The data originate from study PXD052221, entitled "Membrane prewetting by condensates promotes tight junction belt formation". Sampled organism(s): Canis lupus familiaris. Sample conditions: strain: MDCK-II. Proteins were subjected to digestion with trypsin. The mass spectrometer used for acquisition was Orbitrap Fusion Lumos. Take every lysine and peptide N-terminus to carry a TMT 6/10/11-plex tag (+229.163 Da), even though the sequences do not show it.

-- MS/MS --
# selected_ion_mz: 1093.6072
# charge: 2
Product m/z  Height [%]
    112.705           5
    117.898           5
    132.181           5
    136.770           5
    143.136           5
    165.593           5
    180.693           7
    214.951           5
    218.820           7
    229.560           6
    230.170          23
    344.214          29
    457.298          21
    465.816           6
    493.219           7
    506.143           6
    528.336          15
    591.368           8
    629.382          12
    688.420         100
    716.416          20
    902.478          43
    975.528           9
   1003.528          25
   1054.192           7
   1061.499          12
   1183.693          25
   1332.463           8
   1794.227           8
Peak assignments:
y4: 591.37
y5 +P: 688.42
y10: 1183.69
b1 +N: 344.21
b2 +L: 457.30
b3 +A: 528.34
b4 +T: 629.38
b5 +S: 716.42
b7 +AD: 902.48
b8 +T: 1003.53
a8: 975.53
cleaved tag: 230.17
Proposed peptide: NLATSADTPPSTIPGTGK
Probability: 99%
Precursor error: +0.1 ppm; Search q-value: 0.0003; Precursor neutral mass: 2185.200 Da; Order taken from the database: A6-D7, P9-I13, G15-K18